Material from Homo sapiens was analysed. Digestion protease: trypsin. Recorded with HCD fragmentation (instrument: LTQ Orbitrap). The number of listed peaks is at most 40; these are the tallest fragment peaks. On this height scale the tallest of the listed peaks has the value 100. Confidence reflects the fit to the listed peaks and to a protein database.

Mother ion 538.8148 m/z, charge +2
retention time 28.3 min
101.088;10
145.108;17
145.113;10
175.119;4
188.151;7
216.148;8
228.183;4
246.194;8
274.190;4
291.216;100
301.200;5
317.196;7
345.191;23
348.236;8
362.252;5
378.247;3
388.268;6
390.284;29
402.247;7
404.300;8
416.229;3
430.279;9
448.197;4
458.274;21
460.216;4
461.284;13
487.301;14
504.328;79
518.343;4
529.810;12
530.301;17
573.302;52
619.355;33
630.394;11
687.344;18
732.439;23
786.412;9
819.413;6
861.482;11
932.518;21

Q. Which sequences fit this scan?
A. {"(+144.10)-AEIDNVK(+144.10)": "99%"}

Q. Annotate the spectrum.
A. 291.216 = y1; 504.328 = y3; 573.302 = b4; 619.355 = y4; 390.284 = y2; 732.439 = y5; 345.191 = b2; 458.274 = b3; 687.344 = b5; 530.301 = precursor-NH3++; 145.108 = intact tag; 487.301 = y3-NH3; 529.810 = precursor-H2O++; 861.482 = y6; 786.412 = b6; 430.279 = a3; 216.148 = b1; 317.196 = a2; 188.151 = a1; 274.190 = y1-NH3

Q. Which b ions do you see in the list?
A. b1, b2, b3, b4, b5 and b6.

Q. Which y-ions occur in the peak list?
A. y1, y2, y3, y4, y5 and y6.

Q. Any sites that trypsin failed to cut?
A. No site was missed.

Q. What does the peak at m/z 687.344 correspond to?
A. m/z 687.344 = b5; the first 5 residues (AEIDN), charge 1+.